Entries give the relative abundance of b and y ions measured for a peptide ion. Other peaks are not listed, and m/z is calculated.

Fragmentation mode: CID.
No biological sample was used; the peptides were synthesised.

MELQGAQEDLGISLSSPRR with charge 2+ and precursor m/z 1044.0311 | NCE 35
<peaks>
331.220 1 y2,
374.174 5 b3,
428.273 2 y3,
502.233 5 b4,
515.305 2 y4,
543.325 7 y10^2,
559.254 4 b5,
600.838 3 y11^2,
602.337 7 y5,
630.292 7 b6,
665.360 1 y12^2,
715.421 6 y6,
729.389 4 y13^2,
758.350 6 b7,
764.908 9 y14^2,
793.418 8 y15^2,
802.453 7 y7,
857.448 10 y16^2,
887.393 7 b8,
913.990 82 y17^2,
915.537 11 y8,
956.975 8 b18^2,
972.559 12 y9,
978.511 12 y18^2,
1002.420 62 b9,
1085.643 100 y10,
1115.504 5 b10,
1172.525 3 b11,
1200.670 17 y11,
1285.609 2 b12,
1329.712 1 y12,
1372.641 2 b13,
1457.771 1 y13,
1485.725 1 b14,
1528.808 1 y14,
1572.757 2 b15,
1713.888 1 y16,
1756.842 1 b17,
1912.943 14 b18
</peaks>

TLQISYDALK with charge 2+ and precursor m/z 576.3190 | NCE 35
<peaks>
215.139 21 b2,
260.197 2 y2,
305.166 1 y5^2,
331.234 4 y3,
343.198 26 b3,
348.682 3 y6^2,
405.224 1 y7^2,
446.261 12 y4,
456.282 22 b4,
469.253 100 y8^2,
525.795 6 y9^2,
543.314 10 b5,
609.324 23 y5,
696.356 83 y6,
706.377 2 b6,
809.440 88 y7,
821.404 3 b7,
892.441 2 b8,
937.499 95 y8,
1005.525 6 b9,
1050.583 1 y9
</peaks>

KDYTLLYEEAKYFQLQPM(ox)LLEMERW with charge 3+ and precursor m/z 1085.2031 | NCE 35
<peaks>
311.144 1 y4^2,
311.166 1 b5^2,
361.198 3 y2,
407.193 1 b3,
432.208 1 y6^2,
449.239 1 b7^2,
490.241 3 y3,
508.240 2 b4,
562.267 1 y8^2,
610.794 8 y9^2,
613.801 1 b10^2,
621.281 15 y4,
621.324 15 b5,
674.823 1 y10^2,
731.365 1 y11^2,
734.408 17 b6,
750.324 12 y5,
759.380 3 b12^2,
795.394 1 y12^2,
832.914 3 b13^2,
863.408 11 y6,
896.943 6 b14^2,
897.472 21 b7,
950.460 1 y14^2,
953.485 19 b15^2,
976.492 7 y7,
1014.508 6 y15^2,
1017.515 99 b16^2,
1026.514 9 b8,
1050.026 9 y16^2,
1066.041 2 b17^2,
1114.548 6 y17^2,
1123.527 3 y8,
1139.559 4 b18^2,
1155.557 9 b9,
1179.069 12 y18^2,
1196.101 5 b19^2,
1220.580 100 y9,
1226.594 10 b10,
1252.643 9 b20^2,
1260.601 25 y19^2,
1317.143 26 y20^2,
1317.164 26 b21^2,
1348.639 16 y10,
1354.689 5 b11,
1373.685 6 y21^2,
1382.684 3 b22^2,
1424.208 5 y22^2,
1447.206 5 b23^2,
1461.723 10 y11,
1505.740 10 y23^2,
1517.752 2 b12,
1525.256 1 b24^2,
1563.254 17 y24^2,
1589.781 3 y12,
1664.821 4 b13,
1736.850 2 y13,
1792.879 2 b14,
1899.913 1 y14,
1905.963 3 b15
</peaks>

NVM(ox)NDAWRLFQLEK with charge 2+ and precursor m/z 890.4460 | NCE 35
<peaks>
276.155 16 y2,
361.154 8 b3,
389.239 37 y3,
467.279 1 y7^2,
475.197 4 b4,
502.224 9 b8^2,
517.298 31 y4,
558.766 13 b9^2,
560.319 4 y8^2,
590.224 34 b5,
595.838 11 y9^2,
632.301 16 b10^2,
653.351 7 y10^2,
661.261 8 b6,
664.366 55 y5,
696.330 25 b11^2,
710.373 15 y11^2,
752.872 53 b12^2,
777.451 76 y6,
783.890 58 y12^2,
817.393 41 b13^2,
833.424 23 y13^2,
847.340 49 b7,
933.552 39 y7,
1003.441 31 b8,
1116.526 44 b9,
1119.631 27 y8,
1190.668 100 y9,
1263.594 73 b10,
1305.695 12 y10,
1391.652 61 b11,
1419.738 17 y11,
1504.737 57 b12,
1566.773 9 y12,
1633.779 44 b13,
1665.842 1 y13
</peaks>